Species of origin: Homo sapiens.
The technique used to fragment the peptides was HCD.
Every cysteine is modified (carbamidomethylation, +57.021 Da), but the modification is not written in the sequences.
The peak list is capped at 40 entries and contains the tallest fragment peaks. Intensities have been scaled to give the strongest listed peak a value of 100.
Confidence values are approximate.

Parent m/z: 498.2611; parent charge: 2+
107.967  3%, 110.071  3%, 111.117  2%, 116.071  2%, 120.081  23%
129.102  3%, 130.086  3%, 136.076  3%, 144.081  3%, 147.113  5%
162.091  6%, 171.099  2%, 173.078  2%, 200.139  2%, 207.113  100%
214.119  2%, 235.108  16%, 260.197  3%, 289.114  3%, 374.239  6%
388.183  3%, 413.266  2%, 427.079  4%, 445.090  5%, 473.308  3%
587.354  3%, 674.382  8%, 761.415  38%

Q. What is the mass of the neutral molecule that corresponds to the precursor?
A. The m/z less the proton mass (1.00728), all multiplied by 2, is 994.508 Da.

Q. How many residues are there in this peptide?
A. 9 residues in total.

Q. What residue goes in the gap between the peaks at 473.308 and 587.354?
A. The residue matching the gap of 114.046 is asparagine (N), residue mass 114.043.

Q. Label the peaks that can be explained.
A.
- y1 +K, 147.113
- y2 +L, 260.197
- y3 +N, 374.239
- y4 +V, 473.308
- y5 +N, 587.354
- y6 +S, 674.382
- y7 +S, 761.415
- b2 +SF, 235.108
- y1-H2O, 129.102
- y1-NH3, 130.086
- a2, 207.113
- int. NV, 214.119
- int. SSN, 289.114
- int. SSNV, 388.183
- immonium F, 120.081

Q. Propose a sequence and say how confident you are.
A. SFSSNVNLK
ID confidence: very high, 99%

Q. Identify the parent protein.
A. Zinc finger protein 587B (ZNF587B, E7ETH6), residues 334 to 342.

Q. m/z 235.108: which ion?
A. m/z 235.108, ion b2, the first 2 residues (SF), charge 1+.